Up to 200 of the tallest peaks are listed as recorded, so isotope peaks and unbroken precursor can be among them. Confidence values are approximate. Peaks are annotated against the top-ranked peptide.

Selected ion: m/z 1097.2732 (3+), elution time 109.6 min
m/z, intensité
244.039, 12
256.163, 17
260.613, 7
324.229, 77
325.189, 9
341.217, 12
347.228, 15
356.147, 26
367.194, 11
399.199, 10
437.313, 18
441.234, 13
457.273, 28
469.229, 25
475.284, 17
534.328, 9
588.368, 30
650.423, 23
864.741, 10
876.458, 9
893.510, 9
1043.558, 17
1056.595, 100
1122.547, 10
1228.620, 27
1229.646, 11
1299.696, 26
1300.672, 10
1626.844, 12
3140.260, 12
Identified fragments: b3+ at 256.163, internal IPI at 324.229, internal LLN at 341.217, y3+ at 347.228, internal ANVN at 399.199, internal IPIL at 437.313, y4-H2O+ at 457.273, internal PEEI at 469.229, y4+ at 475.284, y5+ at 588.368, internal PILLNV at 650.423, b10+ at 1043.558, y9+ at 1056.595, b12+ at 1228.620, y11+ at 1299.696
ID: AALFDQLANVNAIPILLNVNEPEEIIQTVK (90%)
Modifications: none; Calculated mass: 3288.7969 Da; Intensity explained: 72%; Protein match: ACT domain protein (BG04_4384, A0A0B6APR9); Protein positions: 166-195; Stretches of unproven order: A1-L3, F4-V10, N11-A12, I13-V19, N20-E21, P22-I25, T28-K30

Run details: Sample from Priestia megaterium NBRC 15308 = ATCC 14581. Recorded for this sample: strain: NBRC 15308 (ATCC 14581). Digestion enzyme: trypsin. Instrument = Q Exactive.